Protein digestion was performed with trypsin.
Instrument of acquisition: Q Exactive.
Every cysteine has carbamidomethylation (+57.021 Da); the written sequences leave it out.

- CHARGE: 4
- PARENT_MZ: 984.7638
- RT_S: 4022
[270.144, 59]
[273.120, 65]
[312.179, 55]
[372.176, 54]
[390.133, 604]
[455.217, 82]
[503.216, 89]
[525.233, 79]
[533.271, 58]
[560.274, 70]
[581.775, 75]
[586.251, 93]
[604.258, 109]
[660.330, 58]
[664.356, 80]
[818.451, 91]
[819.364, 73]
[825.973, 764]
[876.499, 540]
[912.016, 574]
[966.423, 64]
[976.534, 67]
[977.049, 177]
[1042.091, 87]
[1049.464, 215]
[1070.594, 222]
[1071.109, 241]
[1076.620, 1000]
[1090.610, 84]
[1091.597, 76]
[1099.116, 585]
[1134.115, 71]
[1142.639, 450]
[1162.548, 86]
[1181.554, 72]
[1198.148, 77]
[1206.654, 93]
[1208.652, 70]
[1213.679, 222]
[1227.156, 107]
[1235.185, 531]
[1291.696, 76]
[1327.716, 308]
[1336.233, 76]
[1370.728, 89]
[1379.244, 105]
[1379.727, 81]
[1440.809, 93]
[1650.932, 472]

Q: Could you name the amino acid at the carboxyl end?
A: Arginine (R)

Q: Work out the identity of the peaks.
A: 312.179: y2 +HR | 1076.620: y10 | 1213.679: y11 +H | 1327.716: y12 +N | 664.356: y12²⁺ | 1440.809: y13 +I | 1650.932: y15 +PI | 825.973: y15²⁺ | 876.499: y16²⁺ +T | 912.016: y17²⁺ +A | 1042.091: y19²⁺ +LF | 1070.594: y20²⁺ +G | 1099.116: y21²⁺ +G | 1142.639: y22²⁺ +S | 1206.654: y23²⁺ +Q | 1235.185: y24²⁺ +G | 1291.696: y25²⁺ +L | 390.133: b3 +MEE | 503.216: b4 +L | 604.258: b5 +T | 819.364: b8 +GGT | 966.423: b9 +F | 976.534: y18-H2O²⁺ | 977.049: y18-NH3²⁺ | 1090.610: y21-NH3²⁺ | 1134.115: y22-NH3²⁺ | 1198.148: y23-NH3²⁺ | 586.251: b5-H2O | 1049.464: b10-H2O | 1162.548: b11-H2O | 270.144: int ATP | 273.120: int GQS | 372.176: int EEL

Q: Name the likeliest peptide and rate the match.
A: MEELTGGTFTISSLGQSGGLFATPIINHPEVGILGVHR (0.99)

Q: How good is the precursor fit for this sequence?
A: Calculated m/z: 984.7636; error: +0.2 ppm.

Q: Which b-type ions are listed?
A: b3, b4, b5, b8 and b9.